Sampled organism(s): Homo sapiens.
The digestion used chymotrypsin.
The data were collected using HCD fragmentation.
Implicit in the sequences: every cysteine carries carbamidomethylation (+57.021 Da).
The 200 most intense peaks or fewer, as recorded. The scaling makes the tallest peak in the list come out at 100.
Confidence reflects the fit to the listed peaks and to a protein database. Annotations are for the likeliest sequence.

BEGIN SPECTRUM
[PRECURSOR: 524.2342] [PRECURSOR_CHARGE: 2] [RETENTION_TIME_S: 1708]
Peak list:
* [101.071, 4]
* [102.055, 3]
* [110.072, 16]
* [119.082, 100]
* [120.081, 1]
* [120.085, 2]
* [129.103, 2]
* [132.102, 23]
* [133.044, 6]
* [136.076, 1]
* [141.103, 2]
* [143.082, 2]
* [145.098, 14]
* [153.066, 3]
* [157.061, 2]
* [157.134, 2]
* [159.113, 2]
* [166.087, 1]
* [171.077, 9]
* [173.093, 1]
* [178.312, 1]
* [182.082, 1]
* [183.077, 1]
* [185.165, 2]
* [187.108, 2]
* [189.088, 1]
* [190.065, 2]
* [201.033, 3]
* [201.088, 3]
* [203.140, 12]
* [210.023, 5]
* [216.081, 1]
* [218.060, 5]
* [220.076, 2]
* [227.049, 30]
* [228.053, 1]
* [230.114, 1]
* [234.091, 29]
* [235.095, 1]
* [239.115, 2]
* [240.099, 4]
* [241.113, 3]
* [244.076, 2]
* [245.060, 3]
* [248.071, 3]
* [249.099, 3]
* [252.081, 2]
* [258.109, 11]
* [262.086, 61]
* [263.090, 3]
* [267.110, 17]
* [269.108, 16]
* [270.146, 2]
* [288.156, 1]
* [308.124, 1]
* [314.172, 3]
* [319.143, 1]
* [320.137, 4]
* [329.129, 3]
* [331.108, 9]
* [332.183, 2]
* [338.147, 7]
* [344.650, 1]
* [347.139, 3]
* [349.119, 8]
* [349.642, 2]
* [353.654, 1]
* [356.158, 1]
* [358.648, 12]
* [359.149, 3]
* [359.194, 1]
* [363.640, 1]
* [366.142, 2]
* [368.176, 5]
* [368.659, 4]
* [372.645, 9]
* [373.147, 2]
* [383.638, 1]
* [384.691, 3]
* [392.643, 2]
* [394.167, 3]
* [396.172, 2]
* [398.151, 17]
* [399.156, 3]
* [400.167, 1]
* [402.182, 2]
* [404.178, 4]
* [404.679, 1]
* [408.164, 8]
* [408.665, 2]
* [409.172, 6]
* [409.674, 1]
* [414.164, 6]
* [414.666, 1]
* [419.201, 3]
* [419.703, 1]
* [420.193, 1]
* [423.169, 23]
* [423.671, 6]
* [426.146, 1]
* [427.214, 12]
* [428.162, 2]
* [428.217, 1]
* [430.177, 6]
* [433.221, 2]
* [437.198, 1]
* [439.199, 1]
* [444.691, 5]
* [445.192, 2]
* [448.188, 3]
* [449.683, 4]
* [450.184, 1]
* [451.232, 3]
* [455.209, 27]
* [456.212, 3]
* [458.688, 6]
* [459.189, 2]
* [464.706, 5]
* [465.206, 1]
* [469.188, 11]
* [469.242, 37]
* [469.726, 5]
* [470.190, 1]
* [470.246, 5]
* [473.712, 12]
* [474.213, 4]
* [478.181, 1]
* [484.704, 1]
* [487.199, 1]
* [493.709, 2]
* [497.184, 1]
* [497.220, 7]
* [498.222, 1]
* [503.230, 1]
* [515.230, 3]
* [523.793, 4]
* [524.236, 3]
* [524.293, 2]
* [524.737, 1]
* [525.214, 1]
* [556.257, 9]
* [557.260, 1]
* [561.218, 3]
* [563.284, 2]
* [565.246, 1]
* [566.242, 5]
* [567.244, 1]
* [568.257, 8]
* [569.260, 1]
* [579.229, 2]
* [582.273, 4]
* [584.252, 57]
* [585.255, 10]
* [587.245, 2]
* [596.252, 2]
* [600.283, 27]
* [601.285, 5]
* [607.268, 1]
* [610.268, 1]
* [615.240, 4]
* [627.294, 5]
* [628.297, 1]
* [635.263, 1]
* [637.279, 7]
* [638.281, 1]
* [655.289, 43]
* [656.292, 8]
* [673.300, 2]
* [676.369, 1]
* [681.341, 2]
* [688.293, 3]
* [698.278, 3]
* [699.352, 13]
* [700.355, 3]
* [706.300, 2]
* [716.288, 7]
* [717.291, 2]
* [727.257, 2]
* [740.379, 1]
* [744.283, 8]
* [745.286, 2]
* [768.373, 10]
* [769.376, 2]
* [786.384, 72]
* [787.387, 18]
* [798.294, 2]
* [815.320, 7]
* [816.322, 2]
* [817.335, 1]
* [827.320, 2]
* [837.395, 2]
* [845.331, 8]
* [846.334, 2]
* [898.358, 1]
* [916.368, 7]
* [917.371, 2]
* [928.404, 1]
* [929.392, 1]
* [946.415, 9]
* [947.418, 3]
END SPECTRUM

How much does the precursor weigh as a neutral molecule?
1046.454 Da, obtained as 2 × (m/z − 1.00728).

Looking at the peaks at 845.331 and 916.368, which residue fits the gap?
The spacing of 71.037 matches alanine (A), whose residue mass is 71.037.

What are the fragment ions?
{"132.102": "y1", "203.140": "y2", "332.183": "y3", "469.242": "y4", "600.283": "y5", "699.352": "y6", "786.384": "y7", "946.415": "y8", "473.712": "y8 2+", "262.086": "b2", "349.119": "b3", "448.188": "b4", "579.229": "b5", "716.288": "b6", "358.648": "b6 2+", "845.331": "b7", "423.169": "b7 2+", "916.368": "b8", "458.688": "b8 2+", "314.172": "y3-H2O", "451.232": "y4-H2O", "582.273": "y5-H2O", "681.341": "y6-H2O", "768.373": "y7-H2O", "384.691": "y7-H2O 2+", "928.404": "y8-H2O", "464.706": "y8-H2O 2+", "244.076": "b2-H2O", "331.108": "b3-H2O", "430.177": "b4-H2O", "561.218": "b5-H2O", "698.278": "b6-H2O", "349.642": "b6-H2O 2+", "827.320": "b7-H2O", "414.164": "b7-H2O 2+", "898.358": "b8-H2O", "449.683": "b8-H2O 2+", "234.091": "a2", "420.193": "a4", "688.293": "a6", "817.335": "a7", "515.230": "precursor-H2O 2+", "524.236": "precursor 2+", "159.113": "int. SV-CO", "173.093": "int. EA-CO", "183.077": "int. EA-H2O", "187.108": "int. SV", "201.088": "int. EA", "220.076": "int. CS-CO", "239.115": "int. HE-CO", "241.113": "int. MH-CO", "248.071": "int. CS", "249.099": "int. HE-H2O", "267.110": "int. HE", "269.108": "int. MH", "320.137": "int. HEA-H2O", "329.129": "int. CSV-H2O", "338.147": "int. HEA", "347.139": "int. CSV", "368.176": "int. VMH", "398.151": "int. MHE", "455.209": "int. SVMH", "469.188": "int. MHEA", "478.181": "int. CSVM", "497.220": "int. VMHE", "102.055": "imm. E", "110.072": "imm. H", "133.044": "imm. C(cam)", "235.095": "a2 isotope", "263.090": "b2 isotope", "359.149": "b6 2+ isotope", "399.156": "int. MHE isotope", "414.666": "b7-H2O 2+ isotope", "423.671": "b7 2+ isotope", "450.184": "b8-H2O 2+ isotope", "456.212": "int. SVMH isotope", "459.189": "b8 2+ isotope", "465.206": "y8-H2O 2+ isotope", "470.190": "int. MHEA isotope", "470.246": "y4 isotope", "474.213": "y8 2+ isotope", "498.222": "int. VMHE isotope", "524.737": "precursor 2+ isotope", "601.285": "y5 isotope", "700.355": "y6 isotope", "717.291": "b6 isotope", "769.376": "y7-H2O isotope", "787.387": "y7 isotope", "846.334": "b7 isotope", "917.371": "b8 isotope", "947.418": "y8 isotope"}

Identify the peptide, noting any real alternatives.
1) TCSVMHEAL - 99%

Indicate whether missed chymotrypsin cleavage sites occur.
No, none.

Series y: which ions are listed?
y1, y2, y3, y4, y5, y6, y7 and y8.

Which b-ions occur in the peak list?
b2, b3, b4, b5, b6, b7 and b8.